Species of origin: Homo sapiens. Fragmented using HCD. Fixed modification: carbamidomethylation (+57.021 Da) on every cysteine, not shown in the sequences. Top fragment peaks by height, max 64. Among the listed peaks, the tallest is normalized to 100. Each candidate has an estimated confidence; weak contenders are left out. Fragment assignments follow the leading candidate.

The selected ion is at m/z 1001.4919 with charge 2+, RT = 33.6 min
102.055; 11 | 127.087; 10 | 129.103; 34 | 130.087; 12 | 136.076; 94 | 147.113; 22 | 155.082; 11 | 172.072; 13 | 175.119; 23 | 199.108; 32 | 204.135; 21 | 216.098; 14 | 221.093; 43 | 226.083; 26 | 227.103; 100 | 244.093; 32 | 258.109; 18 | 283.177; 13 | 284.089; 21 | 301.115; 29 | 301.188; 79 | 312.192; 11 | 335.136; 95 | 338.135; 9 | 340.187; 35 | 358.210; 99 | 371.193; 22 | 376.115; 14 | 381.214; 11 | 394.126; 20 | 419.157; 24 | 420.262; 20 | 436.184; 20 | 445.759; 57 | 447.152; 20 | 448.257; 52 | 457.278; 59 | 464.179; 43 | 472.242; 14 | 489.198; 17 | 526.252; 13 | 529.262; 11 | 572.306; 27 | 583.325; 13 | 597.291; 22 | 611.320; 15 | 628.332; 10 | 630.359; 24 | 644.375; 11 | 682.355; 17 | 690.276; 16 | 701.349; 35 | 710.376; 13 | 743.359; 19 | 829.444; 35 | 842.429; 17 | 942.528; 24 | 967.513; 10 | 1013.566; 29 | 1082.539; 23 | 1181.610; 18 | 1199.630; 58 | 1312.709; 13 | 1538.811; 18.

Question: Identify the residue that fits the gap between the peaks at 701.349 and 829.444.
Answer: Spacing 128.095 -> lysine (K), residue mass 128.095.

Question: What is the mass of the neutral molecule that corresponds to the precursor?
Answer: 2000.969 Da [(m/z − 1.00728) × 2].

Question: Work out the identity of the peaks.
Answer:
  147.113 y1
  204.135 y2
  301.188 y3
  358.210 y4
  457.278 y5
  572.306 y6
  701.349 y7
  829.444 y8
  942.528 y9
  1013.566 y10
  1199.630 y12
  1312.709 y13
  1538.811 y15
  221.093 b2
  335.136 b3
  464.179 b4
  690.276 b6
  129.103 y1-H2O
  130.087 y1-NH3
  283.177 y3-H2O
  1181.610 y12-H2O
  447.152 b4-NH3
  436.184 a4
  127.087 int. GP-CO
  155.082 int. GP
  172.072 int. GN
  199.108 int. EP-CO
  216.098 int. NE-CO
  226.083 int. NE-H2O
  227.103 int. EP
  244.093 int. NE
  258.109 int. GEA
  301.115 int. GNE
  340.187 int. PEI
  371.193 int. IGEA
  472.242 int. KEDV
  526.252 int. PEIGE
  597.291 int. PEIGEA
  102.055 imm. E
  136.076 imm. Y

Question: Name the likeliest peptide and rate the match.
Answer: YGNEPEIGEALKEDVGPGK [confident, 99%]

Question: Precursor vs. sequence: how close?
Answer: The calculated m/z is 1001.4918, so the error is +0.1 ppm.

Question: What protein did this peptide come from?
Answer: Aldo-keto reductase family 1 member A1 (AKR1A1, P14550), residues 50 to 68.

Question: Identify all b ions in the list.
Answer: b2, b3, b4 and b6.

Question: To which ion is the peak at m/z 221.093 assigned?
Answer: Peak at m/z 221.093, assigned b2: the first 2 residues (YG), charge 1+.